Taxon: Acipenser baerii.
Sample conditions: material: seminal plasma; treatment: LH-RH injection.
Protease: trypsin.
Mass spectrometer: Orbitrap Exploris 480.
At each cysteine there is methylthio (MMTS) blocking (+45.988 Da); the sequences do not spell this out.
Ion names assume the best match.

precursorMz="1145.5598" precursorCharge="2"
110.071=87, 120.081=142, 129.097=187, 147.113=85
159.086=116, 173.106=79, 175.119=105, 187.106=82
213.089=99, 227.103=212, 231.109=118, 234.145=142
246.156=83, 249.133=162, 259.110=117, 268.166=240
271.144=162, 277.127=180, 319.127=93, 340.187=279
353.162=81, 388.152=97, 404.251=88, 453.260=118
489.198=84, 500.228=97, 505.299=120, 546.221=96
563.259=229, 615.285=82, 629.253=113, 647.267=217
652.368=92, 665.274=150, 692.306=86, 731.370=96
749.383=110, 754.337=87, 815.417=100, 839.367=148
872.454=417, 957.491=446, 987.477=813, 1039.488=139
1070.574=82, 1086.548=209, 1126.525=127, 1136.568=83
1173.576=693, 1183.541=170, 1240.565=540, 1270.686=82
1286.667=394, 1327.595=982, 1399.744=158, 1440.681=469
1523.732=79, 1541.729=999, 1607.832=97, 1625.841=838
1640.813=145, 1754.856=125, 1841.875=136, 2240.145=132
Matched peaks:
175.119	y1
246.156	y2
563.259	y5
692.306	y6
839.367	y7
1039.488	y9
1126.525	y10
1183.541	y11
1240.565	y12
1327.595	y13
1440.681	y14
1541.729	y15
1754.856	y17
1841.875	y18
749.383	b7
1523.732	y15-H2O
268.166	b3-H2O
731.370	b7-H2O
120.081	imm F
Possible identities:
- ATLYSNVTLSGGSSLFEGMEAR, 0.99
Monoisotopic mass: 2289.0947 Da
Mass error: +4.5 ppm
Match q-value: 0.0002
Protein match: Actin-85C-like (ACT6, A0AAD8G3F3)
Order taken from the database: A1-Y4, N6-V7, S14-L15, G18-E20